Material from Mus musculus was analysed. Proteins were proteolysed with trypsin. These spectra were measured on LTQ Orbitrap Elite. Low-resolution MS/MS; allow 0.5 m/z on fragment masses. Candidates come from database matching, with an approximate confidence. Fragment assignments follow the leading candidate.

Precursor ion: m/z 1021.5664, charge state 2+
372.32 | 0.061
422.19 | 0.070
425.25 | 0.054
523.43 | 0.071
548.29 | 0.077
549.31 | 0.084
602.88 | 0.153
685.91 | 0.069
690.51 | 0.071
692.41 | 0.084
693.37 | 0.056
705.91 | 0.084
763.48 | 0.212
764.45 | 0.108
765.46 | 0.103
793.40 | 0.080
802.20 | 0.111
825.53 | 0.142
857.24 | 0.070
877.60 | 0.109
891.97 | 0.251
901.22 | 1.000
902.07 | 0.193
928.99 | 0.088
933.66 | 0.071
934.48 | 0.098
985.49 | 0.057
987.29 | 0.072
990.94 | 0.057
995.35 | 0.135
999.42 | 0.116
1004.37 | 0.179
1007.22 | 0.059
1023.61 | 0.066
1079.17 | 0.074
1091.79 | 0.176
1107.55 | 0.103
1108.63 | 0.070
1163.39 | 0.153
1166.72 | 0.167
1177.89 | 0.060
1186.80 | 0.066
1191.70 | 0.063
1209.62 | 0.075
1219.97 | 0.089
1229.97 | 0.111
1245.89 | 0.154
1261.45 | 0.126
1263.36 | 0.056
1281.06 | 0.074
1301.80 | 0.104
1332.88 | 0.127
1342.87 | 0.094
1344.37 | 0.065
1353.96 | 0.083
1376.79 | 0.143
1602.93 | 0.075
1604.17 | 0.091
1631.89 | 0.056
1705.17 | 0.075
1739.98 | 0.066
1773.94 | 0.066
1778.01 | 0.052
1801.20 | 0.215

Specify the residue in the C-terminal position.
Lysine [K].

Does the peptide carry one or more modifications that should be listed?
Yes, report a heavy SILAC label on K20.

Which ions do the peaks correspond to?
b4-H2O at 422.19, y5 at 549.31, b7-H2O at 763.48, y16^2 at 802.20, y9 at 877.60, y18^2 at 901.22, b9-H2O at 933.66, b9-NH3 at 934.48, y11 at 1091.79, b13-NH3 at 1332.88, y14 at 1376.79, y16 at 1602.93, b18-NH3 at 1773.94, y18 at 1801.20

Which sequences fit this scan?
QIPTPEDAVTILAGSPLSPK[Label:13C(6)15N(2)] (confidence 0.99)